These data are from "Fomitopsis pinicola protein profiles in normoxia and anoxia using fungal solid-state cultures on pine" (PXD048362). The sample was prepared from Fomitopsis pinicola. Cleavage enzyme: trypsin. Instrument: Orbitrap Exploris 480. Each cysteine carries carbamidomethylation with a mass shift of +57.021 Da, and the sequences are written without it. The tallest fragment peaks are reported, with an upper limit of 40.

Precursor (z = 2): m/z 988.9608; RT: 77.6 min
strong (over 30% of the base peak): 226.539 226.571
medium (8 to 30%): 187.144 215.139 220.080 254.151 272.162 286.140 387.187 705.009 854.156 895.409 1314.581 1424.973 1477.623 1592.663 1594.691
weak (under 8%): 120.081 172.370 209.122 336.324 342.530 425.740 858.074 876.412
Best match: ITGIDYGAQYFEEDVEK - 90%
Molecular formula: C89H129N19O32
Monoisotopic mass: 1975.9051 Da
Intensity explained: 39%
Bond coverage: 6 of 16
Order not shown by the fragments: I1-T2, G7-Y10, F11-K17
Peaks accounted for:
Imm-F	120.081
a2	187.144
b2	215.139
b3-H2O	254.151
b3	272.162
internal-GID	286.140
internal-TGID	387.187
y7	895.409
y11	1314.581
y12	1477.623
y13	1592.663